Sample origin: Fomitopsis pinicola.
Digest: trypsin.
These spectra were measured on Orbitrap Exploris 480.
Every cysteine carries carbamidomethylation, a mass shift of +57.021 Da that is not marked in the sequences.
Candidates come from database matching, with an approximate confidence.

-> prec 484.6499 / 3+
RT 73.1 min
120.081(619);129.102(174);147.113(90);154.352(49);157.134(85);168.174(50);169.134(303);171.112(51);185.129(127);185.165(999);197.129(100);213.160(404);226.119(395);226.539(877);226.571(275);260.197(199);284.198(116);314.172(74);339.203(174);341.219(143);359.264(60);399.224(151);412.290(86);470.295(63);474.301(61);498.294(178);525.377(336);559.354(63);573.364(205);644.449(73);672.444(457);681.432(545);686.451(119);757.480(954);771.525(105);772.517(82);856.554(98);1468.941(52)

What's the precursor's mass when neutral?
1450.928 Da, i.e. (m/z − 1.00728) × 3.

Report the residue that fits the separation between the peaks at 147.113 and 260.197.
Observed 113.084, residue mass 113.084, matched to leucine or isoleucine (L/I).

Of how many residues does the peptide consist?
A total of 13 residues.

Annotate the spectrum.
120.081: imm(F), 129.102: y1-H2O, 147.113: y1, 260.197: y2, 339.203: int(PQL), 341.219: y6++, 412.290: b4, 525.377: b5, 644.449: a6, 672.444: b6, 681.432: y6

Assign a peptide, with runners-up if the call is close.
#1 KAIVIFVPVPQLK (confident)
Another precursor seems to contribute: LVAIVDVLK [z=2] - 213.160: b2, 284.198: b3, 359.264: y3, 573.364: y5, 757.480: y7, 856.554: y8